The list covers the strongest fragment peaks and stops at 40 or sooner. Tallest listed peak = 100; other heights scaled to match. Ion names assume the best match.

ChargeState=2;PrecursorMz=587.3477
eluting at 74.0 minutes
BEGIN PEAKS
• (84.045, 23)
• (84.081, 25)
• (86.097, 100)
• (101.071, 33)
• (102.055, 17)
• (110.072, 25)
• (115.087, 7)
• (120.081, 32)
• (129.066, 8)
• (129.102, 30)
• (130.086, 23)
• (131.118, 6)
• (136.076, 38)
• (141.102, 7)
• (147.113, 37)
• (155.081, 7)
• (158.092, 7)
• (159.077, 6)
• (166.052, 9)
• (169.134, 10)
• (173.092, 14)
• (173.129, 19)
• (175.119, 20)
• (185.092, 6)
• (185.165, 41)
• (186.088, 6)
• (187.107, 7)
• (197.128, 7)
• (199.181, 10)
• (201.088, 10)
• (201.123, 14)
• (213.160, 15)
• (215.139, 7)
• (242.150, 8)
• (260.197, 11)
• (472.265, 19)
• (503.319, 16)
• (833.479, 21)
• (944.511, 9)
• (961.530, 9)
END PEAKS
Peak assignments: 147.113 (y1) | 260.197 (y2) | 503.319 (y5) | 833.479 (y9) | 961.530 (y10) | 213.160 (b2) | 129.102 (y1-H2O) | 130.086 (y1-NH3) | 944.511 (y10-NH3) | 472.265 (y10-H2O^2) | 185.165 (a2) | 158.092 (internal-QG-CO) | 186.088 (internal-QG) | 187.107 (internal-SV) | 242.150 (internal-LQ) | 84.045 (immonium Q-NH3) | 84.081 (immonium K-NH3) | 86.097 (immonium L/I) | 101.071 (immonium Q)
Call: VLQGSSVGSVIK
Estimated probability: 0.90
Next best: nothing close
Formula: C51H92N14O17
Monoisotopic mass: 1172.6765 Da
Precursor mass error: +3.7 ppm
Intensity explained: 61%
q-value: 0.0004
Protein: NADPH-dependent 3-demethoxyubiquinone 3-hydroxylase, mitochondrial (clk-1, P48376)
Organism: Caenorhabditis elegans
Cleavage: one end was not made by the enzyme
Order not fixed by the main ion series: V1-L2, G4-V7, G8-V10

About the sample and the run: Organisms in this study: Caenorhabditis elegans and Homo sapiens. The peptides result from digestion with trypsin. Spectra from Q Exactive HF, fragmentation method HCD.